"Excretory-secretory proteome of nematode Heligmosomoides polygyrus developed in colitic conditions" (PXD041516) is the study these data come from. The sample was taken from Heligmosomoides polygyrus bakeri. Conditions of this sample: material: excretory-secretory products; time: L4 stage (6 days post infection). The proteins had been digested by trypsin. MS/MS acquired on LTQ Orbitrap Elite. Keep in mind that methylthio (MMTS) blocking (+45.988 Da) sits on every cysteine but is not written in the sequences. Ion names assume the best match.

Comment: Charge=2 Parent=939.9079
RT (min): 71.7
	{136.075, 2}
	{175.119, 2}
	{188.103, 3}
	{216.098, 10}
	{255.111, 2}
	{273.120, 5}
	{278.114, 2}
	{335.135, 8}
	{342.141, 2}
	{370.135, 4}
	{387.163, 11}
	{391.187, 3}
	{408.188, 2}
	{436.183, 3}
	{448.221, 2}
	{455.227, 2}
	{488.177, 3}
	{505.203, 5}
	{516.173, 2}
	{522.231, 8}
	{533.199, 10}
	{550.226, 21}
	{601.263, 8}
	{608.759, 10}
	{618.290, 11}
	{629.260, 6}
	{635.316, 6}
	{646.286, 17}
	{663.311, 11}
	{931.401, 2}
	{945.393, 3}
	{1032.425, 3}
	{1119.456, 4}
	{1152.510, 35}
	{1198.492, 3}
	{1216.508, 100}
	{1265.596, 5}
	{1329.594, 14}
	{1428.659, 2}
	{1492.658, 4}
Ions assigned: {"175.119": "y1", "945.393": "y7", "1032.425": "y8", "1119.456": "y9", "1216.508": "y10", "608.759": "y10 2+", "1329.594": "y11", "1492.658": "y12", "216.098": "b2", "273.120": "b3", "387.163": "b4", "550.226": "b5", "663.311": "b6", "1152.510": "y10-CH4SO", "1198.492": "y10-H2O", "1265.596": "y11-CH4SO", "1428.659": "y12-CH4SO", "255.111": "b3-H2O", "370.135": "b4-NH3", "533.199": "b5-NH3", "646.286": "b6-NH3", "188.103": "a2", "522.231": "a5", "635.316": "a6", "931.401": "p-NH3 2+", "278.114": "int NY", "335.135": "int GNY", "436.183": "int TGNY", "448.221": "int GNYL", "136.075": "immonium Y"}
Leading candidate: NTGNYLPSSSNM(ox)QYMR - 50%; else NTGNYLPSSSNMQYM(ox)R - 45%
These differ only in where the modification sits.
Neutral mass: 1877.801 Da